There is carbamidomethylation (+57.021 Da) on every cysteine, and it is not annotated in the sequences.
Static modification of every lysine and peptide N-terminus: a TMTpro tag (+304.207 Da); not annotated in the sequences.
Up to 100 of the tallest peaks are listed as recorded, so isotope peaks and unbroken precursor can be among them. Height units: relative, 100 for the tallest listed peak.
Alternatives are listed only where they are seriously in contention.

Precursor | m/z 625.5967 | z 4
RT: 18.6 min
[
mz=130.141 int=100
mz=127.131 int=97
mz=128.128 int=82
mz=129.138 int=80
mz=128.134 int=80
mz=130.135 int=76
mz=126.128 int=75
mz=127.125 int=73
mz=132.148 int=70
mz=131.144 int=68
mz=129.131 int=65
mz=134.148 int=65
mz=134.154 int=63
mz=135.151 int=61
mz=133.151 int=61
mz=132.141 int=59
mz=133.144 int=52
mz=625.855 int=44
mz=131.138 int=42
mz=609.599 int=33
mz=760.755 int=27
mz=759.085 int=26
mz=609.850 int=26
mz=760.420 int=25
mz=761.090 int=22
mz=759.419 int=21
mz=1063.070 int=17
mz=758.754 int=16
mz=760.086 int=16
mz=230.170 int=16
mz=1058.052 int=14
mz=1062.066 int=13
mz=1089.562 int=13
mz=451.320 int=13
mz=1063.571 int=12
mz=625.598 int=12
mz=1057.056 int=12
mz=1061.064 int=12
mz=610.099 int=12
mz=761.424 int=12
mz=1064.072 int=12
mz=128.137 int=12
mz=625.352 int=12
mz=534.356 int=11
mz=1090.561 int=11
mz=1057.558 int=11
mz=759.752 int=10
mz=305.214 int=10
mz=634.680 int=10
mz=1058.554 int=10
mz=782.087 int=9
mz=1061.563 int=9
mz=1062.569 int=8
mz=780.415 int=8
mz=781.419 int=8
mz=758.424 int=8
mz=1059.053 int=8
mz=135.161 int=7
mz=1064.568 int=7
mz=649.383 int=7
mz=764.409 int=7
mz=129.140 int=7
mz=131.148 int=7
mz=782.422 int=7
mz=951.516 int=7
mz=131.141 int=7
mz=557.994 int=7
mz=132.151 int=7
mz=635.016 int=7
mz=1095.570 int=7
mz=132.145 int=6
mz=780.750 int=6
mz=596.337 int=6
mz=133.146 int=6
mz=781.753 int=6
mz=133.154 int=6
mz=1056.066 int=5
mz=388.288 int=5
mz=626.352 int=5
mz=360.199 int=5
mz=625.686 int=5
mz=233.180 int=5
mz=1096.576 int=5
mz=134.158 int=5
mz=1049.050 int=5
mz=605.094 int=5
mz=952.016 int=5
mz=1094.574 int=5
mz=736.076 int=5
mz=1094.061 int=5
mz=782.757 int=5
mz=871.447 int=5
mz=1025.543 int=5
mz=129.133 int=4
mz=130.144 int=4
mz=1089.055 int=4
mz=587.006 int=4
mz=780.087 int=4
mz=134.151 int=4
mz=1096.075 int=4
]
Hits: {"KKEEEDDDM(+15.99)K": "90%"}
Formula: C82[13C]28H183N17[15N]8O36S; Monoisotopic mass: 2498.3680 Da; Share of listed intensity explained: 73%; Cleavages seen: 4 of 9; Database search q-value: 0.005; Source protein: Charged multivesicular body protein 4b (CHMP4B, Q9H444); Position in protein: 206-215; Species: Homo sapiens; Order taken from the database: K1-D6
Fragment ions: 130.141 tag reporter, 127.131 tag reporter, 128.128 tag reporter, 129.138 tag reporter, 128.134 tag reporter, 130.135 tag reporter, 126.128 tag reporter, 127.125 tag reporter, 132.148 tag reporter, 131.144 tag reporter, 129.131 tag reporter, 134.148 tag reporter, 134.154 tag reporter, 135.151 tag reporter, 133.151 tag reporter, 132.141 tag reporter, 133.144 tag reporter, 131.138 tag reporter, 609.599 prec-CH4SO^4+, 609.850 prec-CH4SO^4+ isotope, 451.320 y1, 625.598 prec^4+, 610.099 prec-CH4SO^4+ 2nd isotope, 128.137 tag reporter, 534.356 y2-CH4SO, 305.214 tag ion, 634.680 b8^3+, 135.161 tag reporter, 649.383 y3-CH4SO, 764.409 y4-CH4SO, 129.140 tag reporter, 131.148 tag reporter, 951.516 b8^2+, 131.141 tag reporter, 557.994 b6^3+, 132.151 tag reporter, 635.016 b8^3+ isotope, 132.145 tag reporter, 596.337 b7^3+, 133.146 tag reporter, 133.154 tag reporter, 134.158 tag reporter, 952.016 b8^2+ isotope, 129.133 tag reporter, 130.144 tag reporter, 134.151 tag reporter

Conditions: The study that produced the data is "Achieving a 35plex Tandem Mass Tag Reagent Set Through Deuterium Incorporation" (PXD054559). This one is from Homo sapiens. Recorded for this sample: material: cells. Proteolysis: trypsin. Fragmentation was done with HCD.